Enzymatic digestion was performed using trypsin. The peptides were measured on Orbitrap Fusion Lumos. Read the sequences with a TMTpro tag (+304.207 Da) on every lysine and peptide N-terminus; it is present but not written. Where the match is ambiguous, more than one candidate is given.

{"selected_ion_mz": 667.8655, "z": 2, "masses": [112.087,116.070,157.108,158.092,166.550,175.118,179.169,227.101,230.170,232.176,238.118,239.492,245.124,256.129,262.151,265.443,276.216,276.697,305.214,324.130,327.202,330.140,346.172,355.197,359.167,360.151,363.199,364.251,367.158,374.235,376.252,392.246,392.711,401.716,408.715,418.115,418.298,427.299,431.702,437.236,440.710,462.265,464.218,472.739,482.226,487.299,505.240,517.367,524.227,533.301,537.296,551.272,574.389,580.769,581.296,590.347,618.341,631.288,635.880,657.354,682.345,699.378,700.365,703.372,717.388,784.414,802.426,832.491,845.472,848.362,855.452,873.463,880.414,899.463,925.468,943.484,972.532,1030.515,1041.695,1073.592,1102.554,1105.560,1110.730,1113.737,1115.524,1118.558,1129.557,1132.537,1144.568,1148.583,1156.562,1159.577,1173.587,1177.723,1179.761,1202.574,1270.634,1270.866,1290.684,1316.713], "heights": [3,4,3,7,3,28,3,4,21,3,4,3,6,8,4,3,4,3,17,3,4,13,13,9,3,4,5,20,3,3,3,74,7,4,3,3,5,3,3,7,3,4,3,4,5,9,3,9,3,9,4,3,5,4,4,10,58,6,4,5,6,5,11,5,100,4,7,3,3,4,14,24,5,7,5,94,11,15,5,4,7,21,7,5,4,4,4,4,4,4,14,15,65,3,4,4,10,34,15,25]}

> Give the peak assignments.
175.118 y1, 262.151 y2, 363.199 y3, 462.265 y4, 533.301 y5, 717.388 y7, 943.484 y9, 392.246 b1, 618.341 b3, 802.426 b5, 873.463 b6, 972.532 b7, 157.108 y1-H2O, 158.092 y1-NH3, 245.124 y2-NH3, 346.172 y3-NH3, 699.378 y7-H2O, 700.365 y7-NH3, 925.468 y9-H2O, 784.414 b5-H2O, 855.452 b6-H2O, 364.251 a1, 590.347 a3, 845.472 a6, 227.101 internal PE, 238.118 internal PSA-H2O, 256.129 internal PSA, 355.197 internal PSAV, 482.226 internal PEPSA, 581.296 internal PEPSAV, 112.087 imm. R-NH3, 305.214 whole tag

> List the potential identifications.
SPEPSAVTSR
Confidence: very strong

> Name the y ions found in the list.
y1, y2, y3, y4, y5, y7 and y9.